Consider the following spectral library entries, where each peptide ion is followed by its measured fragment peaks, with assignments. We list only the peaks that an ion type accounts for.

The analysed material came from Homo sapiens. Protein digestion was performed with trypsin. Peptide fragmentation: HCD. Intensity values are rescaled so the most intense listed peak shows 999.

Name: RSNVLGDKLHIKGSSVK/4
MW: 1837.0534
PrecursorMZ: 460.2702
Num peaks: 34
110.071 42 immonium H
129.102 302 y1-H2O
130.086 130 y1-NH3
147.112 160 y1
202.082 31 int(SN)
251.149 65 int(LH)
330.187 46 a3
358.182 598 b3
359.726 39 y7++
414.233 80 int(SNVL)
423.581 41 y12+++
423.915 41 y12+++ 13C
428.254 30 y8++
429.256 390 a4
457.250 999 b4
477.265 197 y5
483.281 33 b9-H2O++
484.796 42 y9++
485.299 42 y9++ 13C
548.844 149 y10++
560.813 174 b10++
570.335 51 b5
605.360 203 y6
617.358 48 b11++
617.858 48 b11++ 13C
625.864 64 y12-H2O++
626.362 70 y12-H2O++ 13C
634.868 694 y12++
691.410 158 y13++
691.910 171 y13++ 13C
718.444 104 y7
742.383 72 b7
855.502 178 y8
968.588 58 y9
Certainty: 0.99

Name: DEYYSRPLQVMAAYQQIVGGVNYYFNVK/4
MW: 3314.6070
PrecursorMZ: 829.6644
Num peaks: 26
101.072 315 immonium Q
102.056 90 immonium E
104.054 99 immonium M
120.082 457 immonium F
129.103 126 y1-H2O
136.076 999 immonium Y
147.114 334 y1
214.120 86 int(VGG)
217.083 350 a2
245.079 445 b2
341.220 537 int(LQV)
408.142 79 b3
507.294 178 y4
576.775 88 b9++
626.305 112 b10++
670.357 82 y5
727.343 235 b12++
762.866 115 b13++
833.427 116 y6
947.469 99 y7
1103.559 115 y9
1152.538 96 b9
1160.581 541 y10
1251.607 125 b10
1259.650 429 y11
1524.727 76 b13
Certainty: 0.99